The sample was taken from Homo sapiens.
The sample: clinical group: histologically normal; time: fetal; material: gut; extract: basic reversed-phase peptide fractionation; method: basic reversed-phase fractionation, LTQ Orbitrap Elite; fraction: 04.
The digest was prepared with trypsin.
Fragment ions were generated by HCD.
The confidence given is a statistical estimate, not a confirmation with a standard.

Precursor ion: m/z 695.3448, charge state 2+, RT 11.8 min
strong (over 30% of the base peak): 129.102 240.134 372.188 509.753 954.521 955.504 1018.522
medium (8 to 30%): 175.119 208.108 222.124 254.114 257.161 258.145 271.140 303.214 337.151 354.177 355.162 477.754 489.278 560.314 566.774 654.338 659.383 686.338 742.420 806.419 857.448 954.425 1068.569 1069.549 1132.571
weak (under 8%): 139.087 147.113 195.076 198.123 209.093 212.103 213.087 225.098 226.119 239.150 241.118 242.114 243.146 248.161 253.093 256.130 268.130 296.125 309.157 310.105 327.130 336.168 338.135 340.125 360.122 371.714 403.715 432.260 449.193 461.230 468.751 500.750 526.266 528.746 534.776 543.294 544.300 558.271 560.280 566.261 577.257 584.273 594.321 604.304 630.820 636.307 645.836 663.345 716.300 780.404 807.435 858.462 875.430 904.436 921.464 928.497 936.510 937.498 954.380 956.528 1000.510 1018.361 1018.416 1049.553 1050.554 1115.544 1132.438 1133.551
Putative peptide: EKNPDM[Oxidation]VAGEKR (confidence 0.99)
Theoretical neutral mass: 1388.6718 Da
Precursor error: +2.3 ppm
Intensity explained: 44%
Cleavages seen: 11 of 11
From protein: Eukaryotic translation initiation factor 2 subunit 2 (EIF2S2, P20042)
Taxon: Homo sapiens
Neutral mass: 1388.675 Da
Order taken from the database: none
Peak identities: 240.134 -> b2-H2O, 372.188 -> b3, 509.753 -> y9^2, 560.314 -> y5, 303.214 -> y2, 175.119 -> y1, 742.420 -> y7-CH4SO, 258.145 -> b2, 806.419 -> y7, 477.754 -> y9-CH4SO^2, 354.177 -> b3-H2O, 659.383 -> y6, 489.278 -> y4, 686.338 -> p-H2O^2, 566.774 -> y10^2, 355.162 -> b3-NH3, 857.448 -> y8-CH4SO, 534.776 -> y10-CH4SO^2, 360.122 -> PDM[Oxidation] internal, 663.345 -> p-CH4SO^2, 630.820 -> y11^2, 461.230 -> y8^2, 241.118 -> b2-NH3, 403.715 -> y7^2, 500.750 -> y9-H2O^2, 327.130 -> NPD internal, 432.260 -> y3, 566.261 -> b5-H2O, 584.273 -> b5, 371.714 -> y7-CH4SO^2, 543.294 -> y5-NH3